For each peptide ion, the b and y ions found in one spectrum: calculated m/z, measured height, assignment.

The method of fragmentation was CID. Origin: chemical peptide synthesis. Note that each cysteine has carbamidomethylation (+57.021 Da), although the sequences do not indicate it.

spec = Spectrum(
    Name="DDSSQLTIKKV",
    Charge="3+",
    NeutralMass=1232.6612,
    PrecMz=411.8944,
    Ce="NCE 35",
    mzs=np.array([118.086, 231.061, 244.184, 246.181, 294.708, 318.093, 351.250, 374.276, 405.125, 415.279, 458.795, 487.360, 494.751, 502.311, 533.184, 558.798, 559.824, 588.408, 646.268, 701.492, 747.316, 829.551, 860.400, 916.583, 988.495]),
    intensities=np.array([1, 30, 1, 1, 6, 5, 5, 5, 4, 8, 18, 10, 8, 100, 2, 15, 30, 2, 1, 1, 1, 1, 1, 1, 1]),
    assignment=["y1", "b2", "y4^2", "y2", "y5^2", "b3", "y6^2", "y3", "b4", "y7^2", "y8^2", "y4", "b9^2", "y9^2", "b5", "b10^2", "y10^2", "y5", "b6", "y6", "b7", "y7", "b8", "y8", "b9"]
)

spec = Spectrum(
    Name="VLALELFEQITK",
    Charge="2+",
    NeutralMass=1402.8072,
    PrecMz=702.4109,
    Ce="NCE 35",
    mzs=np.array([213.160, 248.160, 284.197, 361.245, 383.211, 397.281, 489.303, 504.274, 526.324, 596.335, 618.346, 639.408, 765.414, 786.476, 878.498, 915.519, 1007.541, 1043.577, 1120.625, 1156.661, 1191.662, 1257.709, 1304.746]),
    intensities=np.array([7, 4, 17, 5, 1, 11, 10, 2, 36, 41, 28, 35, 66, 13, 100, 10, 65, 5, 17, 12, 25, 10, 1]),
    assignment=["b2", "y2", "b3", "y3", "y6^2", "b4", "y4", "y8^2", "b5", "y10^2", "y5", "b6", "y6", "b7", "y7", "b8", "y8", "b9", "y9", "b10", "y10", "b11", "y11"]
)

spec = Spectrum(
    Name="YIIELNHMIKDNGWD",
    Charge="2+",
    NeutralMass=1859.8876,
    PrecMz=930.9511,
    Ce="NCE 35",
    mzs=np.array([277.155, 320.124, 377.146, 390.239, 424.201, 442.237, 491.188, 519.281, 558.251, 564.299, 606.215, 615.272, 628.347, 632.365, 671.814, 734.310, 736.335, 742.882, 746.408, 771.393, 792.877, 847.394, 849.419, 864.432, 883.467, 978.435, 1014.508, 1115.494, 1127.592, 1229.537, 1255.687, 1342.621, 1370.714, 1471.663, 1484.757, 1541.778, 1584.748, 1697.832]),
    intensities=np.array([6, 3, 1, 5, 2, 2, 4, 14, 3, 6, 2, 5, 5, 9, 7, 51, 15, 25, 7, 15, 24, 29, 29, 37, 22, 18, 36, 19, 100, 24, 23, 10, 14, 10, 4, 4, 5, 1]),
    assignment=["b2", "y2", "y3", "b3", "y7^2", "b7^2", "y4", "b4", "y9^2", "b9^2", "y5", "y10^2", "b10^2", "b5", "y11^2", "y6", "y12^2", "b12^2", "b6", "b13^2", "y13^2", "y7", "y14^2", "b14^2", "b7", "y8", "b8", "y9", "b9", "y10", "b10", "y11", "b11", "y12", "b12", "b13", "y13", "y14"]
)